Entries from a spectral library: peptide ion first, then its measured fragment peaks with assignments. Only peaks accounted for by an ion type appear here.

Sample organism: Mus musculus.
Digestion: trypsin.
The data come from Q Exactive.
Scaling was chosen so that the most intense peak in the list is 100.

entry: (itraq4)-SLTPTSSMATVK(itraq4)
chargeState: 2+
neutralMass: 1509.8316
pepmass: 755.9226
mzs: [145.1080, 171.1130, 181.0970, 199.1080, 204.1460, 232.1410, 291.2150, 317.2300, 327.2150, 345.2250, 390.2830, 418.2780, 428.2620, 446.2730, 473.3180, 491.3310, 544.3590, 562.3680, 575.2490, 693.4090, 746.9170, 780.4410, 800.4270, 867.4720, 968.5190, 1047.5610, 1065.5720, 1166.6230]
intensities: [33, 9, 5, 11, 24, 81, 100, 20, 6, 45, 48, 18, 66, 31, 5, 47, 5, 38, 8, 14, 4, 17, 8, 18, 11, 11, 64, 6]
ion: ["cleaved tag", "internal TP-CO", "internal TP-H2O", "internal TP", "a1", "b1", "y1", "a2", "b2-H2O", "b2", "y2", "a3", "b3-H2O", "b3", "y3-H2O", "y3", "y4-H2O", "y4", "internal PTSSMA", "y5", "parent-H2O^2", "y6", "b7-H2O", "y7", "y8", "y9-H2O", "y9", "y10"]
Chance of being right: 0.99